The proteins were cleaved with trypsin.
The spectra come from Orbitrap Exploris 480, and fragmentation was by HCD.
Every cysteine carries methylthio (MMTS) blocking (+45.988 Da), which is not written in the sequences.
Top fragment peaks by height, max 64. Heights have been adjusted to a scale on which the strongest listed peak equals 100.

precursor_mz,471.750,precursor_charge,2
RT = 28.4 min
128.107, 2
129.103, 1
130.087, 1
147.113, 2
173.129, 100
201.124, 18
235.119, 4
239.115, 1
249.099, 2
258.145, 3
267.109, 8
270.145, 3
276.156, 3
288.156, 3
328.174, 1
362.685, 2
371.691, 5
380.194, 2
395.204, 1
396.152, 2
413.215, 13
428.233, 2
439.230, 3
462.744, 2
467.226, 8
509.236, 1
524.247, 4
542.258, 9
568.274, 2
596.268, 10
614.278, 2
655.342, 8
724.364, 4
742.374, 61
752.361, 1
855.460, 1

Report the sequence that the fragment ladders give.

The neutral mass calculated from the precursor m/z 471.750 and charge 2+ is 941.485 Da.

y-ion ladder, read starting at the C-terminus, from H2O plus a proton (19.018):
y1 147.113: +128.095 = K
y2 276.156: +129.043 = E
y3 413.215: +137.059 = H
y4 542.258: +129.043 = E
y5 655.342: +113.084 = L/I
y6 742.374: +87.032 = S
y7 855.460: +113.086 = L/I
Gap between the last y ion and the whole peptide (MH+): 87.03 = S

Reading the b ions from the N-terminus, with a proton (1.007) as the start:
b2 201.124: +200.117 = possibly L/I + S, or T + V (order not shown)
b3 288.156: +87.032 = S

The peptide assignment is SLSLEHEK, for which the calculated mass is 941.482 Da. Telling L from I takes more than these masses.

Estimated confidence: 99%
Ion assignments: 129.103 is y1-H2O, 130.087 is y1-NH3, 147.113 is y1, 173.129 is a2, 201.124 is b2, 239.115 is EH-CO internal, 249.099 is EH-H2O internal, 258.145 is y2-H2O, 267.109 is EH internal, 270.145 is b3-H2O, 276.156 is y2, 288.156 is b3, 328.174 is y5^2, 362.685 is y6-H2O^2, 371.691 is y6^2, 380.194 is LEH internal, 395.204 is y3-H2O, 396.152 is EHE internal, 413.215 is y3, 428.233 is y7^2, 462.744 is precursor-H2O^2, 467.226 is SLEH internal, 509.236 is LEHE internal, 524.247 is y4-H2O, 542.258 is y4, 655.342 is y5, 724.364 is y6-H2O, 742.374 is y6, 855.460 is y7